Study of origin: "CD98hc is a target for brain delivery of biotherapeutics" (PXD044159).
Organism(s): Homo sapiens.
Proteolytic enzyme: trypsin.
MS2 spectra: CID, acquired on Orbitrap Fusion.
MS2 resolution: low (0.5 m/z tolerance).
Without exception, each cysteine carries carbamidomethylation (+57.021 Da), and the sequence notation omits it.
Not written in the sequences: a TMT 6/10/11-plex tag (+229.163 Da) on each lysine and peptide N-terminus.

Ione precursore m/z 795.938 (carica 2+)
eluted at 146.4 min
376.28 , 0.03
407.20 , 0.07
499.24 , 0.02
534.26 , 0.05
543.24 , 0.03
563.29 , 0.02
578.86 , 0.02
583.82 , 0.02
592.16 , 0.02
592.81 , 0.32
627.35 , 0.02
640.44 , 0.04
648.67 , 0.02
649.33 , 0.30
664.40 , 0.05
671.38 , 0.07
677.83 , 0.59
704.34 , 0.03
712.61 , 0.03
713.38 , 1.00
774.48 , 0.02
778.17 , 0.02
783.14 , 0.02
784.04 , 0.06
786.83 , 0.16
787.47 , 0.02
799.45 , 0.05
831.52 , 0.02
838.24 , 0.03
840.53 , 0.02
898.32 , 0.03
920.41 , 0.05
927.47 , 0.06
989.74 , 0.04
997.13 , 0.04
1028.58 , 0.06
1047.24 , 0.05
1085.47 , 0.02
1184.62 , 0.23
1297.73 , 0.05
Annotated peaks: y4 = 407.20, y6 = 563.29, y7 = 664.40, y9 = 920.41, b4 = 671.38, b5 = 799.45, b6 = 927.47, b7 = 1028.58, b8 = 1085.47, b9 = 1184.62, b10 = 1297.73, y8-H2O = 774.48, precursor-H2O 2+ = 786.83
Potential peptides:
1. AQELQQTGVLGAF, probability 0.99
Modified residues: only the fixed ones
Monoisotopic mass: 1589.8616 Da
Explained intensity: 24%
Bonds covered: 7 of 12
Protein: Laminin subunit beta-2 (LAMB2, P55268)
Organism: Homo sapiens
Measured neutral mass: 1589.861 Da
Cleavage: one end was not made by the enzyme
Order taken from the database: A1-L4, G11-F13